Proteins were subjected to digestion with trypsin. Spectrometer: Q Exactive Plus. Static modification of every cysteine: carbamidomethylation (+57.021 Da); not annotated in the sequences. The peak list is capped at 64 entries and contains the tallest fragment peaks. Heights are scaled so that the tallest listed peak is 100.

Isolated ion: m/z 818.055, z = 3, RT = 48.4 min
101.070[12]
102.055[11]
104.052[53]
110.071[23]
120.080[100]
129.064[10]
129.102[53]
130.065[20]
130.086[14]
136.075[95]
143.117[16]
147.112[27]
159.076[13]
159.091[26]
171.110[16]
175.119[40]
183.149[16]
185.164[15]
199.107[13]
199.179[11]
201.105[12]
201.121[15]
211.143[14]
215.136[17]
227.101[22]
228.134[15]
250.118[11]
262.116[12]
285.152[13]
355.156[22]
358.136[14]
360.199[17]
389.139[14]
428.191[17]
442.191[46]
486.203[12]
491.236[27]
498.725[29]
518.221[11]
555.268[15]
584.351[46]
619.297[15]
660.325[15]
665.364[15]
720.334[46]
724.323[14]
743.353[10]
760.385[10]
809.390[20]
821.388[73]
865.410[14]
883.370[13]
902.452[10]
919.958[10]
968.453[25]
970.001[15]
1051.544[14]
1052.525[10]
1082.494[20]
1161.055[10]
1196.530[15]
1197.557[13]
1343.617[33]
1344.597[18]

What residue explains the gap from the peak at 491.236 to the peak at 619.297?
Gap of 128.061 observed, consistent with residue mass 128.059 for glutamine (Q).

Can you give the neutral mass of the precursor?
2451.143 Da, obtained as 3 × (m/z − 1.00728).

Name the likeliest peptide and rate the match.
  MPEQYPHLIFNNFTTQMGQR | confident, 99%

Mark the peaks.
* 175.119 = y1 +R
* 360.199 = y3 +GQ
* 491.236 = y4 +M
* 619.297 = y5 +Q
* 720.334 = y6 +T
* 821.388 = y7 +T
* 968.453 = y8 +F
* 1082.494 = y9 +N
* 1196.530 = y10 +N
* 1343.617 = y11 +F
* 902.452 = y15^2
* 1161.055 = y19^2
* 358.136 = b3 +MPE
* 486.203 = b4 +Q
* 883.370 = b7 +YPH
* 442.191 = b7^2
* 498.725 = b8^2 +L
* 555.268 = b9^2 +I
* 201.105 = a2
* 199.107 = int(PE-CO)
* 227.101 = int(PE)
* 262.116 = int(FN)
* 355.156 = int(PEQ)
* 518.221 = int(PEQY)
* 101.070 = immonium Q
* 102.055 = immonium E
* 104.052 = immonium M
* 110.071 = immonium H
* 120.080 = immonium F
* 136.075 = immonium Y

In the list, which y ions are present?
y1, y3, y4, y5, y6, y7, y8, y9, y10, y11, y15 and y19.

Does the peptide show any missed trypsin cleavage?
Zero.

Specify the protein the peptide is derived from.
(thale cress) hypothetical protein (AT9943_LOCUS4530, A0A7G2E270), residues 189 to 208 (not unique: other genes encoding it, 2).

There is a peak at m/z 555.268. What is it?
m/z 555.268 corresponds to b9^2, i.e. the first 9 residues (MPEQYPHLI), charge 2+.